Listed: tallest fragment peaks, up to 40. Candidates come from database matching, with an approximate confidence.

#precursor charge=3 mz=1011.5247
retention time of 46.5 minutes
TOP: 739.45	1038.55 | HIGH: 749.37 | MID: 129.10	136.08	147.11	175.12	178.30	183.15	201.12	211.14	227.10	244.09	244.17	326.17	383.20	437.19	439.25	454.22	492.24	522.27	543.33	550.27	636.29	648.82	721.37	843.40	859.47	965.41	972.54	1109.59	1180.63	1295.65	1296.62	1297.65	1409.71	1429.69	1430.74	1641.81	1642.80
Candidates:
1. YLGHSSPTPGVEALGASLDAAPSDPVPASLR: 90%
Modified residues: none
Formula: C133H210N36O45
Theoretical neutral mass: 3031.5251 Da
Bond coverage: 10 of 30
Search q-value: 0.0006
Protein: Long-chain fatty acid transport protein 5 (Slc27a5, Q4LDG0)
Residues: 250-280
Species: Mus musculus
Residues whose order the peaks leave open: Y1-T8, P9-A13, G15-L18, P22-D24, P25-V26, P27-L30
Assigned peaks: [(136.08, "immonium Y"), (175.12, "y1+"), (201.12, "int. SL"), (543.33, "y5+"), (648.82, "b13++"), (739.45, "y7+"), (843.40, "b8+"), (1038.55, "y10+"), (1109.59, "y11+"), (1180.63, "y12+"), (1295.65, "y13+"), (1296.62, "b13+"), (1409.71, "b14+"), (1429.69, "b30++")]

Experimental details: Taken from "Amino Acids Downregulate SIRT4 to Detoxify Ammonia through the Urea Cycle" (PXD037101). The sample derives from Mus musculus. The sample: material: liver; extract: carbamyl-lysine peptide immunoenrichment. Proteins were proteolysed with trypsin. The instrument was Orbitrap Fusion Lumos, and the fragmentation method was HCD.